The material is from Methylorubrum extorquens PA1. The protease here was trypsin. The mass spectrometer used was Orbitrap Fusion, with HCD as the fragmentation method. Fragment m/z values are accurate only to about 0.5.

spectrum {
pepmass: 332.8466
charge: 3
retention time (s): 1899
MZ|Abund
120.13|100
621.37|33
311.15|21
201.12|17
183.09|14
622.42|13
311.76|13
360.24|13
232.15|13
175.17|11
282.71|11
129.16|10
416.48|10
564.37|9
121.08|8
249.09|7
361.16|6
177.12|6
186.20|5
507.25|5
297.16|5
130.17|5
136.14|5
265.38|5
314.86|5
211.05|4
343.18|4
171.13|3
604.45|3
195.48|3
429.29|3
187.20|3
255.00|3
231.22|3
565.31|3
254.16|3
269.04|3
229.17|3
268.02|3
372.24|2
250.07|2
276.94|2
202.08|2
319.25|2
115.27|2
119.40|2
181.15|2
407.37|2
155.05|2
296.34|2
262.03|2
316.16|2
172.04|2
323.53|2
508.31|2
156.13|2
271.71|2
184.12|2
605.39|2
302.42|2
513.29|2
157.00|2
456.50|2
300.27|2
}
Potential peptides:
- FEVGGFKGR | high, 99%
PTMs: none
Calculated monoisotopic mass: 995.5189 Da
Precursor mass error: -0.9 ppm
Bond coverage: 6 of 8
Neutral mass: 995.518 Da
Assigned peaks:
m/z 120.13: Imm-F
m/z 621.37: y6
m/z 311.15: y6 2+
m/z 622.42: y6 isotope
m/z 360.24: y3
m/z 232.15: y2
m/z 175.17: y1
m/z 282.71: y5 2+
m/z 416.48: y8-H2O 2+
m/z 564.37: y5
m/z 249.09: a2
m/z 507.25: y4
m/z 343.18: y3-NH3
m/z 565.31: y5 isotope
m/z 254.16: y4 2+
m/z 508.31: y4 isotope